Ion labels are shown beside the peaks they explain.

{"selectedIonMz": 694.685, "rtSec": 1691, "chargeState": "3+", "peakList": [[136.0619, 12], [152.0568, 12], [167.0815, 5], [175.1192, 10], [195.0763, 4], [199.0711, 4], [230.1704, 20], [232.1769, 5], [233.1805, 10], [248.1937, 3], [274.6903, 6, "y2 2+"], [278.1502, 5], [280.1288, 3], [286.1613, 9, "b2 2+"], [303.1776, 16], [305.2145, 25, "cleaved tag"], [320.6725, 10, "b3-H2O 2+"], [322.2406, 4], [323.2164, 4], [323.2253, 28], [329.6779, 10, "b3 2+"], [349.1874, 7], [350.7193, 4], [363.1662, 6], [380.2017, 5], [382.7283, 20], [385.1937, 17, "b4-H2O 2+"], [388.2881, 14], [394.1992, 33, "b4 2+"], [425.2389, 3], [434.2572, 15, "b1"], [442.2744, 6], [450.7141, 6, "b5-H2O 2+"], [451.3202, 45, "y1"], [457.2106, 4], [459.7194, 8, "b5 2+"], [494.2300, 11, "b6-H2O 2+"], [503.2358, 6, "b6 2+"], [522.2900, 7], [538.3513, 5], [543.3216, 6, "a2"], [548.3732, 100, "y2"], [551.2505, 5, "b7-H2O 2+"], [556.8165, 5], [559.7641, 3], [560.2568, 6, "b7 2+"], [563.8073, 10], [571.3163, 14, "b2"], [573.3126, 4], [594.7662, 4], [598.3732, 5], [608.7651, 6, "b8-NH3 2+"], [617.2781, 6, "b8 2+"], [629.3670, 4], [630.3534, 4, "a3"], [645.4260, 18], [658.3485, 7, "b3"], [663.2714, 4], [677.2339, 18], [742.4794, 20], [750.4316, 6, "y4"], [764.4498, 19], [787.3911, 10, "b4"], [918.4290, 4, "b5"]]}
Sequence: [TMTpro]-EHSEMSNNVSDPK[TMTpro] (99%)
Chemical formula: C74[13C]14H142N20[15N]4O31S; Calculated monoisotopic mass: 2081.0345 Da; Matched intensity: 53%; Bonds covered: 11 of 12; Source protein: DNA-binding protein SATB1 (Satb1, Q60611); Observed mass: 2081.033 Da; Residues the ladder does not order: S10-D11

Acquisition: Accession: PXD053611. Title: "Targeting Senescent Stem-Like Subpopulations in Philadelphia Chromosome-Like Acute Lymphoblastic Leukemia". Material from Mus musculus was analysed. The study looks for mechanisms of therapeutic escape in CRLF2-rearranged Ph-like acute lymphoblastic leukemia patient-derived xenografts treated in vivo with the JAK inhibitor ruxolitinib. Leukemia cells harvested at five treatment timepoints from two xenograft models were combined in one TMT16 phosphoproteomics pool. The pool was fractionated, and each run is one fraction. Cells were lysed, digested, desalted and labelled with TMT16, then pooled. The pool was separated by high-pH HPLC into 40 fractions concatenated to 20. Phosphopeptides were enriched with TiO2 and analysed on a Q Exactive HF. Recorded for this sample: run type: fraction series; material: leukemia cells from xenograft; health: CRLF2-rearranged Ph-like B-cell acute lymphoblastic leukemia; treatment: ruxolitinib in vivo; extract: TiO2 phosphopeptide enrichment; mixed channels: ruxolitinib 0, 3, 7, 28, 56 days in two xenograft models; fraction: 13. The digesting enzyme was trypsin. Mass spectrometer: Q Exactive HF. Fragmentation method: HCD.